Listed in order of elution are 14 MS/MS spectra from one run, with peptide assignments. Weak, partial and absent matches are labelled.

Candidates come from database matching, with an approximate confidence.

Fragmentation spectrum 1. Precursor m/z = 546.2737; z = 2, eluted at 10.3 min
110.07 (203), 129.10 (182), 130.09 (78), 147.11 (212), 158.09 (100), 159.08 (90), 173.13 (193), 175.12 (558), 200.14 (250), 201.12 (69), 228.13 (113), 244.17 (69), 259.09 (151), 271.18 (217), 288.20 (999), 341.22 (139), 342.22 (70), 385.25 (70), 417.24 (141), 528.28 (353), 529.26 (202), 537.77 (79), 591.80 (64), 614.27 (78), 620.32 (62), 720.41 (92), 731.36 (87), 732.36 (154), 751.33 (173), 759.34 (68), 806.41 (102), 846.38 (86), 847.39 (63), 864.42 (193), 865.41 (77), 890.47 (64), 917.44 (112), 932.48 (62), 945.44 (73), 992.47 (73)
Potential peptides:
1. NIIHGSDSVK, carrying a sodium ion in place of a proton (+21.982 Da) at an undetermined site, 90%
Protein match: Nucleoside diphosphate kinase B (NME2, Q3T0Q4) | Location: 115-124 | Species: Bos taurus
Peak identities:
ion	m/z
a2	200.14
y1	147.11
H immonium	110.07
y8	864.42
y1-H2O	129.10
y7	751.33
b3	341.22
b2	228.13
a9	917.44
b8	846.38
parent-NH3(2+)	537.77
y1-NH3	130.09
y6	614.27
b9	945.44
b7	759.34
y8-NH3	847.39

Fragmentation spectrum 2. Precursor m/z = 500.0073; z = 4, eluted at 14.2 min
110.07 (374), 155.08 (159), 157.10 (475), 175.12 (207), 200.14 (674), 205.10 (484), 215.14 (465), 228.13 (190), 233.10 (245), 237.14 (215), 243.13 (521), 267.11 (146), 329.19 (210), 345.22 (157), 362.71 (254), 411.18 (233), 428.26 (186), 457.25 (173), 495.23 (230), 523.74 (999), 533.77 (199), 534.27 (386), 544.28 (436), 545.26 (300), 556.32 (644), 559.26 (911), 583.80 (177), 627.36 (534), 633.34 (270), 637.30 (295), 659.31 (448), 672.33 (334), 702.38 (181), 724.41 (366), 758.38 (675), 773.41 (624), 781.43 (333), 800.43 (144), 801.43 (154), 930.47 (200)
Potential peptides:
1. HGNRGEP[+15.9949]GPAGAVGPAGAVGPR, 65%
Peak identities:
ion	m/z
b11(2+)	523.74
b12(2+)	559.26
y18-NH3(2+)	758.38
y6	556.32
y7	627.36
VG internal	157.10
H immonium	110.07
y8	724.41
y9	781.43
b14(2+)	637.30
y8(2+)	362.71
b8(2+)	411.18
b10(2+)	495.23
y3	329.19
y1	175.12
y21(2+)	930.47
GAV internal	228.13
y4	428.26
GP internal	155.08

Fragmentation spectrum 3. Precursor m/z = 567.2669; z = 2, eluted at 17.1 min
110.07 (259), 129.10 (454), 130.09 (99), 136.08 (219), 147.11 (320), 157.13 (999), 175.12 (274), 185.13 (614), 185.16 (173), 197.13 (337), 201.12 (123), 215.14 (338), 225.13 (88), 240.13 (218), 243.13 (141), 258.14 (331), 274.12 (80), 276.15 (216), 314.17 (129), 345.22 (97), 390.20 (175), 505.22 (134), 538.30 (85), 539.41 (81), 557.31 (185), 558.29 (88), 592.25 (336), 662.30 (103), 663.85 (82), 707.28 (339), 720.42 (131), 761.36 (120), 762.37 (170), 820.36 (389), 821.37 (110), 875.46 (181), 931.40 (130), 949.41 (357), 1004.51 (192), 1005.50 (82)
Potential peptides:
1. ALELDSN[+0.9840]NEK, 85%
2. ALELDSNN[+0.9840]EK, 15%
Chemical formula: C46H76N12O21 | Precursor error: -4.9 ppm | Explained intensity: 61% | Bond coverage: 8 of 9 | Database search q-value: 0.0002 | Protein match: Peptidyl-prolyl cis-trans isomerase FKBP4 (FKBP4, Q9TRY0) | Location: 345-354 | Species: Bos taurus
Peak identities for the first candidate:
ion	m/z
a2	157.13
b2	185.13
y1-H2O	129.10
y7	820.36
y8	949.41
y6	707.28
LE-CO internal	215.14
y5	592.25
y2-H2O	258.14
y1	147.11
y2	276.15
y3	390.20
LE internal	243.13
y4	505.22
y8-H2O	931.40
b3	314.17
y1-NH3	130.09

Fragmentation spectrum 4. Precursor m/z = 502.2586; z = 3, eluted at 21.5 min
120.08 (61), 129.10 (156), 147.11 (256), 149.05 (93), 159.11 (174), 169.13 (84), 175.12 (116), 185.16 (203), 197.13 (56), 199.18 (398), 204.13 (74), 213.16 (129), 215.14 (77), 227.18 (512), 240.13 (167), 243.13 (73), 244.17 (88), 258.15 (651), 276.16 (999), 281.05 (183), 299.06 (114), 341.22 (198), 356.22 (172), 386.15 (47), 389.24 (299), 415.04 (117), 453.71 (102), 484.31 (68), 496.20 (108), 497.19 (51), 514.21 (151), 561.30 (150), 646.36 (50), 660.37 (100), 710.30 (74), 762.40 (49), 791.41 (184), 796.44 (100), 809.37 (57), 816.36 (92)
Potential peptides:
1. QPC[+57.0215]QPPPVVC[+57.0215]PPK isolated at M+1, 85%
Chemical formula: C66H106N18O18S2 | Explained intensity: 17% | Bond coverage: 6 of 12 | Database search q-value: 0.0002
Peak identities:
ion	m/z
y1	147.11
y3	341.22
y1-H2O	129.10
b4	514.21
b4-H2O	496.20
y7	796.44
y2	244.17
b4-NH3	497.19
b3	386.15

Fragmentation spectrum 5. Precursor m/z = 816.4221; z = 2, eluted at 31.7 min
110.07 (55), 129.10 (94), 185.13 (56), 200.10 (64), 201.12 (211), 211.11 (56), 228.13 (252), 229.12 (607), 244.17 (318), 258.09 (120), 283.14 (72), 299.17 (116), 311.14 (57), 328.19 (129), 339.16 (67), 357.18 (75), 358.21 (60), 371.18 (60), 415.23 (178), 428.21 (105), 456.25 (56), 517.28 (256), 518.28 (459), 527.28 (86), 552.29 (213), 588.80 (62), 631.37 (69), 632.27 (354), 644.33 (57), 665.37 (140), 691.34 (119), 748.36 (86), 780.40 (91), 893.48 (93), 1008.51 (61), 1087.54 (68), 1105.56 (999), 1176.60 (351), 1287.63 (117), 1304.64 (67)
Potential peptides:
1. VEVQAPDLDIHGPGGK, 75%
Peak identities:
ion	m/z
y11	1105.56
b2	229.12
y12	1176.60
VQ internal	228.13
y6	552.29
a2	201.12
y5	415.23
y7	665.37
b3	328.19
PDLDIH internal	691.34
y13-NH3	1287.63
VQA internal	299.17
EVQA internal	428.21
y1-H2O	129.10
y9	893.48
y8	780.40
b5	527.28
EVQ internal	357.18
y11-H2O	1087.54
y13	1304.64
EVQ-H2O internal	339.16
QA internal	200.10
y12(2+)	588.80
y10	1008.51
y4	358.21
y13-NH3(2+)	644.33
b2-H2O	211.11
b4	456.25
H immonium	110.07

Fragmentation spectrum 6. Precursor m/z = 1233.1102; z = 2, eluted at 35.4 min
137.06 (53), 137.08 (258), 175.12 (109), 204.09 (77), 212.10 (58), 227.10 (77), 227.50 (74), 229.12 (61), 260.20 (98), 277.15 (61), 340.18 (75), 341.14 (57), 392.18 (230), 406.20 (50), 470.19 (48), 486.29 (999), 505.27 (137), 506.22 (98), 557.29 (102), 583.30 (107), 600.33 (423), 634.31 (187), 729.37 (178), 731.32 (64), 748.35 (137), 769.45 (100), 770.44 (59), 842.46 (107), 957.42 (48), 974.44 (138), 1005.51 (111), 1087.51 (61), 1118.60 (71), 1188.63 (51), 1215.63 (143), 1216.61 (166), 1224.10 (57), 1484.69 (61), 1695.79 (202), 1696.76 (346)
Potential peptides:
1. VLKEDALPDLKTEYEVDSEDR isolated at M+1, 60%
Peak identities:
ion	m/z
y14	1695.79
y1	175.12
b7	769.45
y4	506.22
parent-NH3(2+)	1224.10

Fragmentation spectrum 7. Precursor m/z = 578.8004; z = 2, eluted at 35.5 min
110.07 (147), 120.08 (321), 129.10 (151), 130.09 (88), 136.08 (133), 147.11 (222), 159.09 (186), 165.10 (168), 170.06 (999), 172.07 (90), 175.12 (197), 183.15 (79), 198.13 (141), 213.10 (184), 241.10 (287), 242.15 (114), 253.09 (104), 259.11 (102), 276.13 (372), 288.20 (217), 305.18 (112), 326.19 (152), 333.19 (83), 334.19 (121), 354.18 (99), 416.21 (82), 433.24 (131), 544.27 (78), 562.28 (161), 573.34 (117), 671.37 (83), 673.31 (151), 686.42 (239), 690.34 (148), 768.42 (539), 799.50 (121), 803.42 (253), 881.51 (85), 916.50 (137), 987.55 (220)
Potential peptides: unidentified

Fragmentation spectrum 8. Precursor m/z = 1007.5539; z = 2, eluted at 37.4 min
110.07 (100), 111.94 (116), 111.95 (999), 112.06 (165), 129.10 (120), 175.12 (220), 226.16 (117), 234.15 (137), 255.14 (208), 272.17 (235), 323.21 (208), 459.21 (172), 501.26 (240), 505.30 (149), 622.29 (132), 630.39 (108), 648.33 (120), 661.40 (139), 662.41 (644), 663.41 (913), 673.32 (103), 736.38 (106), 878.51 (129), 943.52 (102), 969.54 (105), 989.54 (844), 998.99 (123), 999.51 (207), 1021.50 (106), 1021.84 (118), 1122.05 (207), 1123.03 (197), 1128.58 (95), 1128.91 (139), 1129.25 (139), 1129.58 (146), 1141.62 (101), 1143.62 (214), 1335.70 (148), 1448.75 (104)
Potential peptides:
1. KIWALEEENAKVVVQEK isolated at M+1, 55%
2. KRLVLC[+57.0215]MELANGKPQTR, 10%
Peak identities for the first candidate:
ion	m/z
y10	1143.62
b8	999.51
y1-H2O	129.10
b11-NH3(2+)	648.33

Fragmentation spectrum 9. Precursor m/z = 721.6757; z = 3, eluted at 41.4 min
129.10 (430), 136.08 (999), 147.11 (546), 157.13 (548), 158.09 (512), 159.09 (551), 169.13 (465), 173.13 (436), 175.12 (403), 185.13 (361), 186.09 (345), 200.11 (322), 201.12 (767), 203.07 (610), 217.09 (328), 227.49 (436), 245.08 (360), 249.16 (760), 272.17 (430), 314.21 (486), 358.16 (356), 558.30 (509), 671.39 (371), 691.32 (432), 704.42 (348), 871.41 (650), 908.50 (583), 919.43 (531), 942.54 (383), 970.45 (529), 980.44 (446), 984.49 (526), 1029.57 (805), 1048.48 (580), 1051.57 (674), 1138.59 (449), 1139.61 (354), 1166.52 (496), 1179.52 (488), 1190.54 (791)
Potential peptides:
1. KN[+0.9840]EAAINEIMEDLDTNVDK, 45%
2. KNEAAIN[+0.9840]EIMEDLDTNVDK, 40%
Protein match: Protein S100-A9 (S100A9, P28783) | Location: 54-72 | Species: Bos taurus
Peak identities for the first candidate:
ion	m/z
b8	871.41
y9	1048.48
y1	147.11
y8	919.43
b9	984.49
y10	1179.52
y6	691.32
y1-H2O	129.10

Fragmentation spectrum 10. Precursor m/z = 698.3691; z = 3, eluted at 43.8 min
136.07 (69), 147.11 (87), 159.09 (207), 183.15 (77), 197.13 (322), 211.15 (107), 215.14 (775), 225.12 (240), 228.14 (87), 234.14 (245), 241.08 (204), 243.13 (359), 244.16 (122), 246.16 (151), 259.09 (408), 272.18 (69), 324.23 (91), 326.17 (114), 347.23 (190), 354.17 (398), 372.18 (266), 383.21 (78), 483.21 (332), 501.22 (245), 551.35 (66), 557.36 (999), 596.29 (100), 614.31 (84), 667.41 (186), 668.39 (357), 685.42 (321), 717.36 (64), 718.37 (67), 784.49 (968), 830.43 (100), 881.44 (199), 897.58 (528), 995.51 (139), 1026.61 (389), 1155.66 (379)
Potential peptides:
1. IHTATVDNANLLLQIDN[+0.9840]AR, 30%
Peak identities:
ion	m/z
y2	246.16
y7	830.43
y6	717.36

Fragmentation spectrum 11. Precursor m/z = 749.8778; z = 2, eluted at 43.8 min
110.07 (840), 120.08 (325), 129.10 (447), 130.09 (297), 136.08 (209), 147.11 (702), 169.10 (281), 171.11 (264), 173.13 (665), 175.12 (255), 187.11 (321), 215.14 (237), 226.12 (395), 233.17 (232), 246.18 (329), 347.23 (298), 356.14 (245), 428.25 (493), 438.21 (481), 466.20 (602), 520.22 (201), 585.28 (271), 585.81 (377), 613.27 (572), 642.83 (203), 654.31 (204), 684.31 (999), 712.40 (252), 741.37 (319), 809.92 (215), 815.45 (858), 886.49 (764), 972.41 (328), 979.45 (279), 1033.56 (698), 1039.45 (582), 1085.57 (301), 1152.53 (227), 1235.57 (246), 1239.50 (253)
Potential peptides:
1. DVNHFAPEELTVK, 99%
Chemical formula: C67H103N17O22 | Precursor error: -3.5 ppm | Explained intensity: 73% | Bond coverage: 9 of 12 | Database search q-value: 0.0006 | Protein match: Heat shock protein beta-1 (HSPB1, Q3T149) | Location: 96-108 | Species: Bos taurus
Peak identities:
ion	m/z
b6	684.31
y7	815.45
H immonium	110.07
y8	886.49
y1	147.11
y9	1033.56
b4	466.20
b9	1039.45
b5	613.27
a4	438.21
y1-H2O	129.10
y10(2+)	585.81
y2	246.18
F immonium	120.08
a2	187.11
parent-NH3(2+)	741.37
y3	347.23
y1-NH3	130.09
AP internal	169.10
a5	585.28
b11-H2O	1235.57
PEE internal	356.14
LT internal	215.14
b10	1152.53
y11(2+)	642.83
b9(2+)	520.22

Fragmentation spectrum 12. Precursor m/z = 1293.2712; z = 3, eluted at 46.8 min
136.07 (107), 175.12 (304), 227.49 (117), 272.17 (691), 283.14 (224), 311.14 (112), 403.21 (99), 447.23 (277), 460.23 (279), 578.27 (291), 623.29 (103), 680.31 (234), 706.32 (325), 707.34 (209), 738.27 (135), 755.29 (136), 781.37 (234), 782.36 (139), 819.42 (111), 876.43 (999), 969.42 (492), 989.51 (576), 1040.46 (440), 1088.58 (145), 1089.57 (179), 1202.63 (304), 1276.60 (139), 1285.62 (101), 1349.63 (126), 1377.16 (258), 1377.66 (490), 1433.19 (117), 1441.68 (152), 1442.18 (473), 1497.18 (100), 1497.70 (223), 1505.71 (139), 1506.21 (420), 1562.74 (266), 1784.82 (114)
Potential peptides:
1. YFSDNQLQEGKN[+0.9840]VIGLQMGTNRGASQAGMTGYGMPR, 40%
2. YFSDNQLQEGKNVIGLQMGTN[+0.9840]RGASQAGMTGYGMPR, 25%
3. YFSDNQLQEGKNVIGLQ[+0.9840]MGTNRGASQAGMTGYGMPR, 10%
4. YFSDNQLQEGKNVIGLQMGTNRGASQ[+0.9840]AGMTGYGMPR, 10%
Protein match: Transgelin-2 (TAGLN2, Q5E9F5) | Location: 161-196 | Species: Bos taurus
Peak identities for the first candidate:
ion	m/z
y2	272.17
y9	969.42
y27(2+) iso1	1377.66
y28(2+) iso1	1442.18
y10	1040.46
y29(2+) iso1	1506.21
y1	175.12
y4	460.23
y27(2+)	1377.16
y6	680.31
y7	781.37
a2	283.14
y28(2+)	1441.68
b23(2+)	1276.60
y29(2+)	1505.71
b6	755.29
b6-NH3	738.27
b2	311.14
Y immonium	136.07
y5	623.29
y3	403.21

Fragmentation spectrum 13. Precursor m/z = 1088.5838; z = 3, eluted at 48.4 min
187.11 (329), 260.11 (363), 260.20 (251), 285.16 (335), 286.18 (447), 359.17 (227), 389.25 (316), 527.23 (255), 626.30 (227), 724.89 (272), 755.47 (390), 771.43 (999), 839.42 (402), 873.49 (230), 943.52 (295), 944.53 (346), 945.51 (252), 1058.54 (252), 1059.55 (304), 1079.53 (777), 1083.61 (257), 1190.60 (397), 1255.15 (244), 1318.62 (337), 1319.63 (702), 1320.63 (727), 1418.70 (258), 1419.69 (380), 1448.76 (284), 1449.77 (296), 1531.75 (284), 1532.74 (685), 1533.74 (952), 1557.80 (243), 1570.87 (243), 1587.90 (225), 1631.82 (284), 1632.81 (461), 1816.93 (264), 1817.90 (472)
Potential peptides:
1. SVVLMSHLGRPDGVPMPDKYSLQPVAVELK isolated at M+1, 55%
Peak identities:
ion	m/z
b3	286.18
b22(2+)	1190.60
y7	755.47
b2	187.11
b14 iso1	1449.77
b14	1448.76
b14(2+)	724.89
y2	260.20

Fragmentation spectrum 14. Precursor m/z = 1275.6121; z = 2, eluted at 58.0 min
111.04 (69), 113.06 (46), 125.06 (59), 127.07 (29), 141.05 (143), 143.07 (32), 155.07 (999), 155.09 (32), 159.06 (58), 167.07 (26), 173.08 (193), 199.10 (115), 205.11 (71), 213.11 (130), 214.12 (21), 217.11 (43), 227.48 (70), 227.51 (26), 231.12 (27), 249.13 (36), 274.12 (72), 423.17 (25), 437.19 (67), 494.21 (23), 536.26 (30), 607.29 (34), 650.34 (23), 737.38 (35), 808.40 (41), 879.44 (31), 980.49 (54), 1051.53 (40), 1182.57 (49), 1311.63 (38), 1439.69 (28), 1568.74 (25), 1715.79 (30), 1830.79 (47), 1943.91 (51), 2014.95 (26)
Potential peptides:
1. LC[+57.0215]YVALDFEKEMATAASSSSLEK, 75%
Peak identities:
ion	m/z
b2	274.12
b3	437.19
y10	980.49
y18	1943.91
y12	1182.57
y8	808.40
y11	1051.53
y13	1311.63
y7	737.38
b5	607.29
y9	879.44
y16	1715.79
b4	536.26
y14	1439.69
y19	2014.95
C[+57.0215]YV internal	423.17
y15	1568.74
y6	650.34

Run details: The sample analysed here came from Bos taurus. Protein cleavage by trypsin. Instrument: Q Exactive HF (fragmentation by HCD).